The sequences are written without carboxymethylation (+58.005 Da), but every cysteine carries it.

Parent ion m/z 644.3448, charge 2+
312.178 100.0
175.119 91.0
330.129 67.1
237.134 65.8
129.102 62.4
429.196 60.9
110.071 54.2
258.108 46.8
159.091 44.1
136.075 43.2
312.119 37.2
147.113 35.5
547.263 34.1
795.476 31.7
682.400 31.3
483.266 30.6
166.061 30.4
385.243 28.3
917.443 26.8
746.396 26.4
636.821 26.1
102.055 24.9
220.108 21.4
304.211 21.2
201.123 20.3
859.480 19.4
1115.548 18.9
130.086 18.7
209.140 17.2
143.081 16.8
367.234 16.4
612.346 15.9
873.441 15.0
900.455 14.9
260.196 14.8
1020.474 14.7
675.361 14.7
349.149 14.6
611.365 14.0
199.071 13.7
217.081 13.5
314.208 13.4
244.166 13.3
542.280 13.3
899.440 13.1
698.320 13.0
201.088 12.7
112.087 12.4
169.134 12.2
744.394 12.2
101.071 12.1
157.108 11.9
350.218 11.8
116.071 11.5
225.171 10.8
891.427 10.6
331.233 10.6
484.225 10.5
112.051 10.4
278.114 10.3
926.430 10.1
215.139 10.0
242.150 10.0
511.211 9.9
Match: (ac)-ASEVLAKPQM(ox)R (90%)
Modifications: acetylation on the N-terminus and oxidation on M10; Chemical formula: C54H94N16O18S; Theoretical neutral mass: 1286.6653 Da; Precursor mass error: +7.6 ppm; Backbone bonds with an ion: 7 of 10; Precursor neutral mass: 1286.675 Da; Order taken from the database: A1-S2, P8-M10
Interpreted peaks: {"101.071": "imm. Q", "102.055": "imm. E", "112.087": "imm. R-NH3", "157.108": "y1-H2O", "175.119": "y1", "201.088": "b2", "312.119": "b3-H2O", "330.129": "b3", "429.196": "b4", "483.266": "y4-CH4SO", "542.280": "b5", "547.263": "y4", "611.365": "y5-CH4SO", "675.361": "y5", "682.400": "y6-CH4SO", "746.396": "y6", "795.476": "y7-CH4SO", "859.480": "y7"}

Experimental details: The study's record names Callithrix jacchus and Mus musculus. The sample: health: normal; time: adult; extract: postsynaptic density fraction. Proteolytic enzyme: trypsin. The instrument was Q Exactive HF-X, and the fragmentation method was HCD.